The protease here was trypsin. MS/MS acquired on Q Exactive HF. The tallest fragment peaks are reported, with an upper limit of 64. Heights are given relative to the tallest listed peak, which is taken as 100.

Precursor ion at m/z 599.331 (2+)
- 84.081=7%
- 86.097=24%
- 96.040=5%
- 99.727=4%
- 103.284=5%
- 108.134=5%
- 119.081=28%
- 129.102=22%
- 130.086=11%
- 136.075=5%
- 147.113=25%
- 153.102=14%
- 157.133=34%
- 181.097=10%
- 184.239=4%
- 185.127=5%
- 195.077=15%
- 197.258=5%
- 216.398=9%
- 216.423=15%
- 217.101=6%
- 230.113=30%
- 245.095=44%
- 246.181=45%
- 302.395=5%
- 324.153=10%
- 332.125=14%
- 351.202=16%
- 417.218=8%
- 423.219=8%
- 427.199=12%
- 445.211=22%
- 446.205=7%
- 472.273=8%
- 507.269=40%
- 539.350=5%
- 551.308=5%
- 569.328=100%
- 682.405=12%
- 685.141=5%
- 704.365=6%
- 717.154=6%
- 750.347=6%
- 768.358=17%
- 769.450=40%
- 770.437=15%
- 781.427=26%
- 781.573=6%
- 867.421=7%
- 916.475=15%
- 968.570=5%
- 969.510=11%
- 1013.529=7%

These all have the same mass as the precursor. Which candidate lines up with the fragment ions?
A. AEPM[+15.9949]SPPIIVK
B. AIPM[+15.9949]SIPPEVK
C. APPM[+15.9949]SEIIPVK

Best fit: B
Matched b and y ion counts: 2 for A, 10 for B and 2 for C.

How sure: confident, 99%
What each peak is: y1 +K = 147.113 | y2 +V = 246.181 | y4 +PE = 472.273 | y5 +P = 569.328 | y6 +I = 682.405 | y7 +S = 769.450 | y8 +M[+15.9949] = 916.475 | y9 +P = 1013.529 | y9^2 = 507.269 | b2 +AI = 185.127 | y1-18 = 129.102 | y1-17 = 130.086 | y5-18 = 551.308 | a2 = 157.133 | internal PM[+15.9949]-28 = 217.101 | internal PM[+15.9949] = 245.095 | internal PPE = 324.153 | internal PM[+15.9949]S = 332.125 | internal PPEV = 423.219 | internal IPM[+15.9949]S = 445.211 | immonium K-17 = 84.081 | immonium L/I = 86.097